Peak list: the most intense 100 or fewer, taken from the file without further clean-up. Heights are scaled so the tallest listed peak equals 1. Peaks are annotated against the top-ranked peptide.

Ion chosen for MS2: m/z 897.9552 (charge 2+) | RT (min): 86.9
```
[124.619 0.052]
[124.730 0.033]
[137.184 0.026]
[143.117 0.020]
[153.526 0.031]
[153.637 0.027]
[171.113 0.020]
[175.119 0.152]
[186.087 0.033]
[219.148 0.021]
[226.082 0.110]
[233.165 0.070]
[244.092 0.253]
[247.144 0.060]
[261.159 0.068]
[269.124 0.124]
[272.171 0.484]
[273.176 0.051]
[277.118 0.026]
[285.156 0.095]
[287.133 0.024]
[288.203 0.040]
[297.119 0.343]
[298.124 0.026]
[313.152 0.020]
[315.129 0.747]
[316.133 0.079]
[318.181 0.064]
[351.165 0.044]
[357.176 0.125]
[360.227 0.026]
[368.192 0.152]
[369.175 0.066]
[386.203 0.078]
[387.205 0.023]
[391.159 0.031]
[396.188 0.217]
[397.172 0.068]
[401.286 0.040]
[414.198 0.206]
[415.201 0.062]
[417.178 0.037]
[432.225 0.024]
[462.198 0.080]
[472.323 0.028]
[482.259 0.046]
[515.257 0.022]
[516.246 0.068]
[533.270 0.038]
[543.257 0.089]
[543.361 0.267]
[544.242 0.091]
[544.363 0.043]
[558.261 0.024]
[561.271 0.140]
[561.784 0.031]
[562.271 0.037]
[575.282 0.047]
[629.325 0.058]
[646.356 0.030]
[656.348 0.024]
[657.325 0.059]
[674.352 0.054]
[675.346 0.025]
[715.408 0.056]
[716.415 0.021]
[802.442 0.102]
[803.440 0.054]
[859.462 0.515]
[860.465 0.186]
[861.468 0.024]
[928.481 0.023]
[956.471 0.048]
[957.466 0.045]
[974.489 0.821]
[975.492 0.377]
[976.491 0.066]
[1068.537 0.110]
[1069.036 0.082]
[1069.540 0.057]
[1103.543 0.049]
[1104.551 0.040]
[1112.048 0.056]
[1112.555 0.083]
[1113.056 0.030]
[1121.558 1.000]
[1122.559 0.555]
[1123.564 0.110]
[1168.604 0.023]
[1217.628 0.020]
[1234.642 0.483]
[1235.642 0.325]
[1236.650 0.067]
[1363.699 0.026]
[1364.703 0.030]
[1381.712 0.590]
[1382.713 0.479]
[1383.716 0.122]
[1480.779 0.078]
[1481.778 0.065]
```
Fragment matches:
ion	m/z
y1	175.119
y2	288.203
y3	401.286
y4	472.323
y5	543.361
y7	715.408
y8	802.442
y9	859.462
y10	974.489
y11	1121.558
y12	1234.642
y13	1381.712
y14	1480.779
b2	244.092
b3	315.129
b4	414.198
b5	561.271
b6	674.352
y10-18	956.471
y11-18	1103.543
y13-18	1363.699
b2-18	226.082
b3-18	297.119
b4-18	396.188
b4-17	397.172
b5-18	543.257
b5-17	544.242
b6-17	657.325
a3	287.133
a4	386.203
a5	533.270
a6	646.356
internal AV-28	143.117
internal AV	171.113
internal NA	186.087
internal VF-28	219.148
internal FL-28	233.165
internal VF	247.144
internal FL	261.159
internal NAV	285.156
internal AVF	318.181
internal VFL	360.227
internal NAVF	432.225
b3-18 13C	298.124
b3 13C	316.133
a4 13C	387.205
b4 13C	415.201
y5 13C	544.363
b5 13C	562.271
y7 13C	716.415
y8 13C	803.440
y9 13C	860.465
y9 13C2	861.468
y10-18 13C	957.466
y10 13C	975.492
y10 13C2	976.491
y11-18 13C	1104.551
y11 13C	1122.559
y11 13C2	1123.564
y12 13C	1235.642
y12 13C2	1236.650
y13-18 13C	1364.703
y13 13C	1382.713
y13 13C2	1383.716
y14 13C	1481.778
Proposed sequence: ENAVFLFN[Deamidated]GSGDAALIR
Estimated probability: 0.99
Chemical formula: C80H123N21O26
Calculated monoisotopic mass: 1793.8948 Da
Precursor mass error: +0.6 ppm
Share of listed intensity explained: 82%
Protein match: Beta sliding clamp (Pden_2834, A1B5X4)
Position in protein: 340-356
Precursor neutral mass: 1793.896 Da

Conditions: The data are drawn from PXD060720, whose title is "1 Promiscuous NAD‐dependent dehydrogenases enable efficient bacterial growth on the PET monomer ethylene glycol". Species: Paracoccus denitrificans SD1. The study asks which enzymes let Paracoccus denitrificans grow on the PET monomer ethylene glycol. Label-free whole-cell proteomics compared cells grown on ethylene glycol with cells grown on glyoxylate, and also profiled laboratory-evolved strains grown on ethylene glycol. Sample conditions: material: cells. Digestion was done with trypsin. The peptide ions were fragmented by HCD; the mass spectrometer was Orbitrap Exploris 480.